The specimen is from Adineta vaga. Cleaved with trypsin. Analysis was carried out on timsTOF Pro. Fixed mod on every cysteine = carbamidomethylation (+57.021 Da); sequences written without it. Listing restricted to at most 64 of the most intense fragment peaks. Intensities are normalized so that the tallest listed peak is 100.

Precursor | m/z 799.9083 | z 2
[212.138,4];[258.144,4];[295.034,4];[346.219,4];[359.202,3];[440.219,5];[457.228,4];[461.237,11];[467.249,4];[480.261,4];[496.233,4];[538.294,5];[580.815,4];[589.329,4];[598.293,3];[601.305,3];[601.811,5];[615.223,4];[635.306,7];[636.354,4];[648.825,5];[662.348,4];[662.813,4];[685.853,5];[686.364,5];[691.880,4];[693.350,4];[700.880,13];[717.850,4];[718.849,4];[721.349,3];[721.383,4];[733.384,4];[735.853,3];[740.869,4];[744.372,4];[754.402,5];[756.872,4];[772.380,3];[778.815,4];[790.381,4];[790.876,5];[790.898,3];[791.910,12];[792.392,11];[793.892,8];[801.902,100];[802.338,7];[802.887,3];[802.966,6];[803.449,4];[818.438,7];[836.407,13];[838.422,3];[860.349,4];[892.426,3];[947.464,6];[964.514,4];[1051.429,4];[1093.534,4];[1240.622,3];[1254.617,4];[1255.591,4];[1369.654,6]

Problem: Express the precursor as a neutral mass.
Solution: First m/z − 1.00728, then × 2: 1597.802 Da.

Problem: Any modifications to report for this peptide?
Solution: No, there is none to report.

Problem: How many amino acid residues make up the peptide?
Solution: 13 amino acid residues.

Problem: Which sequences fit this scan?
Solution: TKEFEKDFIDAQK, confident

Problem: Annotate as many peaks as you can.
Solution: 212.138 b2-H2O | 258.144 y2-NH3 | 461.237 y4 | 635.306 b5 | 662.813 b11++ | 717.850 b12-H2O++ | 721.383 y6 | 740.869 y12-NH3++ | 790.898 parent-H2O++ | 836.407 y7 | 947.464 y8-NH3 | 964.514 y8 | 1093.534 y9 | 1240.622 y10 | 1369.654 y11